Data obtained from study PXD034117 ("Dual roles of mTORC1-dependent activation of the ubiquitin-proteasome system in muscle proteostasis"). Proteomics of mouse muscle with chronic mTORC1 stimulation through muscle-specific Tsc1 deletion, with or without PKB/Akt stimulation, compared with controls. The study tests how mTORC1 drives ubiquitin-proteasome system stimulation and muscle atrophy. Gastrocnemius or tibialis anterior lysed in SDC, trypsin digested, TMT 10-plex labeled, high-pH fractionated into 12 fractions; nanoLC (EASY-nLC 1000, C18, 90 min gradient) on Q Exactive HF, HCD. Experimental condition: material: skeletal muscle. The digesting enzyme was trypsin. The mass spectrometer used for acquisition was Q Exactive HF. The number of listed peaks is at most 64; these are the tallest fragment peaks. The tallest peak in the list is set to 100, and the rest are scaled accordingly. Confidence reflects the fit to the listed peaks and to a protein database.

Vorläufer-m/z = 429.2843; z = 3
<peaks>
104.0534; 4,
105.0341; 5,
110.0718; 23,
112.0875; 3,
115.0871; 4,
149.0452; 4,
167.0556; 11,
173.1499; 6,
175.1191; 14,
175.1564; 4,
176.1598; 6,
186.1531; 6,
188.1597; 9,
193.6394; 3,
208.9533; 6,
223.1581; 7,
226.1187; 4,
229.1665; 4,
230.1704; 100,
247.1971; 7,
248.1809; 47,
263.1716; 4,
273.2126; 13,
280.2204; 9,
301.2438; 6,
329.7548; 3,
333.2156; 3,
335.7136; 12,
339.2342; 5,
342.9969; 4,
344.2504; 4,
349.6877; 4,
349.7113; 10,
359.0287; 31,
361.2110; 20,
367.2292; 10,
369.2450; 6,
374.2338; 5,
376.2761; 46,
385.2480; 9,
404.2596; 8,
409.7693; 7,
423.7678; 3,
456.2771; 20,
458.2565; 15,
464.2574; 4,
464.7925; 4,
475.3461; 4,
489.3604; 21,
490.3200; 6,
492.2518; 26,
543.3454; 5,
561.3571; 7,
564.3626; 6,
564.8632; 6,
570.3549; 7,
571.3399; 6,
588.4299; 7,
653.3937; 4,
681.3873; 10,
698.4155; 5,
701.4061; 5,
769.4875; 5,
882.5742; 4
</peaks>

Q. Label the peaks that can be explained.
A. 112.0875 is Imm-R-17 | 193.6394 is b1^2 | 230.1704 is whole tag | 349.7113 is b4^2 | 376.2761 is y1 | 456.2771 is b2-17 | 489.3604 is y2 | 570.3549 is b3 | 588.4299 is y3 | 681.3873 is b4-17 | 698.4155 is b4

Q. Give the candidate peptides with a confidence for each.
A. (tmt)-RSPQVLK(tmt)
Match confidence: firm, 99%

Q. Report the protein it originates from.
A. Peptidyl-tRNA hydrolase 2, mitochondrial (Ptrh2, Q8R2Y8), residues 102 to 108.

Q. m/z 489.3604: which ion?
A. The ion observed at m/z 489.3604 is y2. It represents the last 2 residues (LK), charge 1+.

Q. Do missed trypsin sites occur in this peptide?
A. Yes, 1; the enzyme did not cut after R1.

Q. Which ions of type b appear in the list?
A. b1, b3 and b4.